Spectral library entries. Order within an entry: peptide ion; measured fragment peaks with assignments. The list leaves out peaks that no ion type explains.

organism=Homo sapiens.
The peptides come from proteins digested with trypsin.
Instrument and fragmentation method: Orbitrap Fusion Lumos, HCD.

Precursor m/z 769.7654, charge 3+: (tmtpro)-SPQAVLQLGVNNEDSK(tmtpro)
```text
(242.149 | 23) <internal-LQ>
(299.171 | 6) <internal-QAV>
(305.214 | 11) <whole tag>
(392.246 | 26) <b1>
(451.319 | 36) <y1>
(538.351 | 44) <y2>
(617.357 | 25) <b3>
(653.378 | 42) <y3>
(688.394 | 100) <b4>
(759.469 | 7) <a5>
(764.410 | 7) <y4-H2O>
(782.421 | 23) <y4>
(787.462 | 100) <b5>
(896.463 | 24) <y5>
(900.546 | 47) <b6>
(993.479 | 16) <y6-NH3>
(1010.505 | 46) <y6>
(1028.604 | 30) <b7>
(1109.574 | 11) <y7>
(1141.688 | 9) <b8>
(1149.569 | 14) <y8-NH3>
(1166.595 | 37) <y8>
(1198.709 | 9) <b9>
(1279.679 | 11) <y9>
```
Posterior probability: 99%